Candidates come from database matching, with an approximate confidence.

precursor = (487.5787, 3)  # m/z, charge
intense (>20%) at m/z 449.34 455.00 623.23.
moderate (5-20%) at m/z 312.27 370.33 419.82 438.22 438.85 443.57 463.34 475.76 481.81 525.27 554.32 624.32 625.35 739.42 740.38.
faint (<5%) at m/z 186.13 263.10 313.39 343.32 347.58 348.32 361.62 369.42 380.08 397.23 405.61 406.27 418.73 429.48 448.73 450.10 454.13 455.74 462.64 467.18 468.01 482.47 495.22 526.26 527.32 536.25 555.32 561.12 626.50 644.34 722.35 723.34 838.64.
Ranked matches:
* [+229.1629]-IPNANVSGS[+79.9663]HR | 0.98
Modified residues: a TMT 6/10/11-plex tag on the N-terminus and phosphorylation on S9 | Chemical formula: C55[13C]4H99N19[15N]O21P | Monoisotopic mass: 1459.7136 Da | Error: +0.5 ppm | Explained intensity: 64% | Cleavages seen: 6 of 10 | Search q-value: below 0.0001 | Protein match: A-type voltage-gated potassium channel KCND2 (Kcnd2, Q9Z0V2) | Position in protein: 540-550 | Protein's organism: Mus musculus | Observed mass: 1459.714 Da
Fragment annotation:
623.23 y5
418.73 y7^2
343.32 b1
554.32 b3
625.35 b4
739.42 b5
370.33 b5^2
838.64 b6
419.82 b6^2
463.34 b7^2
438.22 y4-H3PO4
525.27 y5-H3PO4
263.10 y5-H3PO4^2
455.00 precursor-H3PO4^3
481.81 precursor-H2O^3
555.32 b3+i
626.50 b4+i
740.38 b5+i

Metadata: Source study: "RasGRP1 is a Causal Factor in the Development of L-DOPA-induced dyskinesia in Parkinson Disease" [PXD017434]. Source organism: Mus musculus. Conditions of this sample: material: striatum; treatment: L-DOPA; extract: phosphopeptide enrichment (Fe-NTA). enzyme=trypsin. Fragmentation was carried out by CID, with Orbitrap Fusion as the instrument. Fragment tolerance: 0.5 m/z.